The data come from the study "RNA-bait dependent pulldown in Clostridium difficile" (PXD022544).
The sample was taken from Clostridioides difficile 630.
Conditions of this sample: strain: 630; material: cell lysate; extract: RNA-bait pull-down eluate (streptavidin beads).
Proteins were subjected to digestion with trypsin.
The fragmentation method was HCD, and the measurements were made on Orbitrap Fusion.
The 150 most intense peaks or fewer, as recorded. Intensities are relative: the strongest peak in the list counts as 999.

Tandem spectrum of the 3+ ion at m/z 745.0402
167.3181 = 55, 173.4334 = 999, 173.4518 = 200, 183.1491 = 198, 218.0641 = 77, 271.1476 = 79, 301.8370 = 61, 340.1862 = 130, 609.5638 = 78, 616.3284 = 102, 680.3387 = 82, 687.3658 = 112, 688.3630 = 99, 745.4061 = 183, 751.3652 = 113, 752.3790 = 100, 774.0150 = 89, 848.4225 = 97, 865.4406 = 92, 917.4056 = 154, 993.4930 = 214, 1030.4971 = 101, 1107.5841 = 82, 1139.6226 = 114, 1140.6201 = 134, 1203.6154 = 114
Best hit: (+42.01)-M(+15.99)EENNKILPIEIAEEM(+15.99)KK (probable, 90%)
Matched intensity: 32% | Bond coverage: 5 of 17 | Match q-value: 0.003 | Protein match: DNA gyrase subunit A (gyrA, Q18C90) | Protein positions: 1-18 | Species: Clostridioides difficile
Assigned peaks: 680.3387 y5 | 751.3652 y6 | 993.4930 y8 | 1203.6154 y10 | 917.4056 b7 | 1030.4971 b8 | 616.3284 y5-CH4SO | 687.3658 y6-CH4SO | 340.1862 internal PIE | 688.3630 y6-CH4SO M+1